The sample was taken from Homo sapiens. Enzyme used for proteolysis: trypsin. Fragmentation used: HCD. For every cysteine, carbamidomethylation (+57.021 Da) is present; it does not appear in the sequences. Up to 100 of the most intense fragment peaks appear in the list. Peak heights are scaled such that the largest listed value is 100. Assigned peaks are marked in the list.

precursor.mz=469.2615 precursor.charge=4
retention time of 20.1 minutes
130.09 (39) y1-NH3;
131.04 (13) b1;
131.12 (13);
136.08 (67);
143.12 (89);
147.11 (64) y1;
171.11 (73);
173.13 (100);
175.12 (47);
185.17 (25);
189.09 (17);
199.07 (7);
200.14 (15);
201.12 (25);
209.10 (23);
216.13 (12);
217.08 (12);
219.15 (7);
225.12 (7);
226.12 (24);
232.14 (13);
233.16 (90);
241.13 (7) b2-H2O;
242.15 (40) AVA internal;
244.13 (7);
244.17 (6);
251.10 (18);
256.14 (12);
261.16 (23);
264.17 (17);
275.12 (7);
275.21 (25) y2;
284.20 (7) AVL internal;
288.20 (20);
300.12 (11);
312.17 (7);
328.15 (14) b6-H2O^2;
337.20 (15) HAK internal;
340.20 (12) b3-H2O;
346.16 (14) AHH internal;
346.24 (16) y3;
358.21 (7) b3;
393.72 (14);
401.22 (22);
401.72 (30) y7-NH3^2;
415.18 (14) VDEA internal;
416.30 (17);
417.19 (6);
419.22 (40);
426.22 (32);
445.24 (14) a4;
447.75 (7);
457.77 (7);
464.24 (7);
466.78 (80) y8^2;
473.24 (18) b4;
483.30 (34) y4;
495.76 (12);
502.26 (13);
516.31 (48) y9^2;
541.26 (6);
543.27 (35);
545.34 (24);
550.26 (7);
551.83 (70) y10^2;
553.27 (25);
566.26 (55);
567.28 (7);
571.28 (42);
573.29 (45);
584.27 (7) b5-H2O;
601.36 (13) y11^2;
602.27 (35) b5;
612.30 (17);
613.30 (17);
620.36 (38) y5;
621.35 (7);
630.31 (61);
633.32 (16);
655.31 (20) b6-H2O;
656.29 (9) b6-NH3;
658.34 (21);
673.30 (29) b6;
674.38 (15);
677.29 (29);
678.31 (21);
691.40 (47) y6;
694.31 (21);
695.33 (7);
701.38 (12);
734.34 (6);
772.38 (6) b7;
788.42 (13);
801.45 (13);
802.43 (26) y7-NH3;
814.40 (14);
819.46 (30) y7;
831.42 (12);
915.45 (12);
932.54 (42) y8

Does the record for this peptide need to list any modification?
Yes, it is modified: carbamylation on the N-terminus.

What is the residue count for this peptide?
It has 17 residues.

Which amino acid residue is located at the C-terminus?
K = lysine.

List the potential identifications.
- (+43.01)-SKVDEAVAVLQAHHAKK (confidence 0.99)

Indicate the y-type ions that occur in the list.
y1, y2, y3, y4, y5, y6, y7, y8, y9, y10 and y11.

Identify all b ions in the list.
b1, b3, b4, b5, b6 and b7.

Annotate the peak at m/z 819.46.
The identity of the m/z 819.46 peak is y7: the last 7 residues (QAHHAKK), charge 1+.

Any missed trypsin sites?
It contains 2, located after K2 and K16.